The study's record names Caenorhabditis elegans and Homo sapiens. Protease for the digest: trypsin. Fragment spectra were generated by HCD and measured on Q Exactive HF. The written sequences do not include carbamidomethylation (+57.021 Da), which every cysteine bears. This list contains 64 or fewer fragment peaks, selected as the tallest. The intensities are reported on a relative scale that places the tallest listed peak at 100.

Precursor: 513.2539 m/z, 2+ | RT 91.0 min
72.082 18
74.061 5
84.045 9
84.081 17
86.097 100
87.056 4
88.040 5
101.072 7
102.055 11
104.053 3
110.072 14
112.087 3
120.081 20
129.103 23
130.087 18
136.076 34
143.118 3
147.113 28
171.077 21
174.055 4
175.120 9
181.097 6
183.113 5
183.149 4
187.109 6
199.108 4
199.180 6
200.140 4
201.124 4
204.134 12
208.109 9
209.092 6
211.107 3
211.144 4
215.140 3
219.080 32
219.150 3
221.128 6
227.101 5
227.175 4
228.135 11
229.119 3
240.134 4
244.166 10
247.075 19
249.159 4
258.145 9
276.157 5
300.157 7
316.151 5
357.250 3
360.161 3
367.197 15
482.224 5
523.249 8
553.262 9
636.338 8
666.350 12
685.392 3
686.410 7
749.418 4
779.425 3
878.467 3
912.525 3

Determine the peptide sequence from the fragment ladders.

Precursor (2+) at m/z 513.2539: neutral mass 1024.493 Da.

y ions read from the C-terminal end; the starting point is water plus a proton (19.018):
y1 147.113: +128.095 = K
y2 204.134: +57.021 = G
y3 367.197: +163.063 = Y
y4 482.224: +115.027 = D
y5 553.262: +71.038 = A
y6 666.350: +113.088 = L/I
y7 779.425: +113.075 = L/I
From the last y ion to the whole peptide (MH+): 246.08 = perhaps D + M (order unknown)

b series, read from the N-terminus, beginning at a proton (1.007):
b2 247.075: +246.068 = perhaps D + M (order unknown)
b3 360.161: +113.086 = L/I

The steps fix [246.068]LLADYGK, where a mass stands for residues that they leave open. L = Leu or Ile.

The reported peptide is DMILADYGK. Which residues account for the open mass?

Gap 246.068 -> DM (246.067)
Calculated mass 1024.490 Da; observed 1024.493 Da.

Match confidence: firm
Labelled peaks:
84.081	immonium K-17
86.097	immonium L/I
88.040	a1
104.053	immonium M
129.103	y1-18
130.087	y1-17
136.076	immonium Y
147.113	y1
187.109	y2-17
199.180	internal IL-28
204.134	y2
219.080	a2
227.175	internal IL
247.075	b2
300.157	internal LAD
360.161	b3
367.197	y3
482.224	y4
553.262	y5
666.350	y6
779.425	y7